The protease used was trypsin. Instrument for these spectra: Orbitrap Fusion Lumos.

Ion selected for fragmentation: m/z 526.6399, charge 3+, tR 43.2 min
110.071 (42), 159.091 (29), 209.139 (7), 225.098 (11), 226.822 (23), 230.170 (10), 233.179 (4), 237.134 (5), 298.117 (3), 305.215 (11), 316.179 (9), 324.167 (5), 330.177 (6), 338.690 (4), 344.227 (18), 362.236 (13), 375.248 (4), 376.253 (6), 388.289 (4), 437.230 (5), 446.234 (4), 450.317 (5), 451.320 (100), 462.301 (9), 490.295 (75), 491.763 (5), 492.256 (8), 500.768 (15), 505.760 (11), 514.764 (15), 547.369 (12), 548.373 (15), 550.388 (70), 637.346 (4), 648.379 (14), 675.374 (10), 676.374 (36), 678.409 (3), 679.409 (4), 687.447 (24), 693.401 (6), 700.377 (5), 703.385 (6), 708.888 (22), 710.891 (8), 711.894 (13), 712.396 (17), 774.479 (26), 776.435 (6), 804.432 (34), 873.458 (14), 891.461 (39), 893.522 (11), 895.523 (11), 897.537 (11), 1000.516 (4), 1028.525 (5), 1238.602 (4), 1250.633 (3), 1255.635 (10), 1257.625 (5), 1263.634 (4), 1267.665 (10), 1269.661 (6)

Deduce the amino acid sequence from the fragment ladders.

The neutral mass of the precursor (m/z 526.6399, 3+) is 1576.898 Da.

Beginning at water plus a proton (19.018), read the y ions from the C-terminus:
y1 451.320: +432.302 = K(+304.21)
y2 550.388: +99.068 = V
y3 687.447: +137.059 = H
y4 774.479: +87.032 = S
Remaining mass between the last y ion and MH+: 803.43 = an unresolved gap

b series, N-terminal residue first, counted from a proton (1.007):
b1 362.236: +361.229 = G with the terminal +304.21
b2 490.295: +128.059 = Q
b3 676.374: +186.079 = W
b4 804.432: +128.058 = Q
b5 891.461: +87.029 = S
b6 1028.525: +137.064 = H
MH+ minus water minus the last b ion: 531.37 = a gap (could be K(+304.21) + V, in either order)

This spectrum was matched to [TMTpro]-GQWQSHVK[TMTpro], which has a computed mass of 1576.897 Da.

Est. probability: 0.99
Peak assignments: y1 at 451.320, y2 at 550.388, y3 at 687.447, y3^2 at 344.227, y4 at 774.479, b1 at 362.236, b2 at 490.295, b3 at 676.374, b4 at 804.432, b5 at 891.461, b6 at 1028.525, b6^2 at 514.764, b5-H2O at 873.458, b6-H2O^2 at 505.760, a2 at 462.301, a3 at 648.379, a4 at 776.435, int HV-CO at 209.139, int SH at 225.098, int HV at 237.134, int SHV at 324.167, immonium H at 110.071, immonium W at 159.091, tag ion at 305.215